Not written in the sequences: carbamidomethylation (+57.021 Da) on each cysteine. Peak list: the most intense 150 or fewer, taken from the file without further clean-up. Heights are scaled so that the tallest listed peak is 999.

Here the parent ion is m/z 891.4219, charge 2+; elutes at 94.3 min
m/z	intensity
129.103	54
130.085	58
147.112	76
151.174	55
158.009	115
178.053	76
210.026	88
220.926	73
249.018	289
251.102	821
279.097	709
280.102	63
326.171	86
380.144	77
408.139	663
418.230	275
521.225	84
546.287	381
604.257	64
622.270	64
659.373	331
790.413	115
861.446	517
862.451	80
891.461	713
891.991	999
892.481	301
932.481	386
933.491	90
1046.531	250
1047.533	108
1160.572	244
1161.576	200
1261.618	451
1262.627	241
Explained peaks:
* 147.11 = y1 +K
* 418.23 = y4 +AEA
* 546.29 = y5 +Q
* 659.37 = y6 +I
* 790.41 = y7 +M
* 861.45 = y8 +A
* 932.48 = y9 +A
* 1046.53 = y10 +N
* 1160.57 = y11 +N
* 1261.62 = y12 +T
* 279.10 = b2 +DY
* 408.14 = b3 +E
* 521.23 = b4 +L
* 622.27 = b5 +T
* 129.10 = y1-H2O
* 130.09 = y1-NH3
* 604.26 = b5-H2O
* 251.10 = a2
* 380.14 = a3
* 280.10 = b2 13C
* 862.45 = y8 13C
* 933.49 = y9 13C
* 1047.53 = y10 13C
* 1161.58 = y11 13C
* 1262.63 = y12 13C
Best hit: DYELTNNAAMIQAEAK (secure, 99%)
Modified residues: none
Monoisotopic mass: 1780.8302 Da
Precursor mass error: -0.5 ppm
Species: Pseudomonas aeruginosa
Residues whose order the peaks leave open: D1-Y2, A13-A15

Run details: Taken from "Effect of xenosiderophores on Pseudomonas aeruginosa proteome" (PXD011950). Species sampled: Pseudomonas aeruginosa PAO1. Conditions of this sample: strain: PAO1; material: cell lysate; medium: iron-starvation medium. Proteins were subjected to digestion with trypsin. For these measurements the instrument was Q Exactive.